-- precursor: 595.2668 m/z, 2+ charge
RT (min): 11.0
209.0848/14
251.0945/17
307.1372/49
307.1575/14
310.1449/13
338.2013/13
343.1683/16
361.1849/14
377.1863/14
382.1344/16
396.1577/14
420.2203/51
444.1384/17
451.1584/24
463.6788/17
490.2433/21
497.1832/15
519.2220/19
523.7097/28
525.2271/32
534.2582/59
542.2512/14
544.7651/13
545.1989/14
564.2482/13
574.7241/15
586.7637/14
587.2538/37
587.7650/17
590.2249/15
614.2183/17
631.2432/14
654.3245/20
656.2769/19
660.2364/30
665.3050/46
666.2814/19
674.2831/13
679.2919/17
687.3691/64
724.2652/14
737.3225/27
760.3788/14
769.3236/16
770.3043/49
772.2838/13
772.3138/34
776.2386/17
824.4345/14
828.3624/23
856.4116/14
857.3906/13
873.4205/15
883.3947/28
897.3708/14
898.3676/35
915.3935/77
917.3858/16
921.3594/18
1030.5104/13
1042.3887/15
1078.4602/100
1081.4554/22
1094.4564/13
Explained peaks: no ion series assigned
Peptide: no confident match
Precursor neutral mass: 1188.519 Da

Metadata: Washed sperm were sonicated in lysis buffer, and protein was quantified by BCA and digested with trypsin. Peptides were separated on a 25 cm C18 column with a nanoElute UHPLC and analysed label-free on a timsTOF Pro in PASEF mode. Sample conditions: organism: Macaca fascicularis; material: sperm. Digested with trypsin. Spectrometer: timsTOF Pro.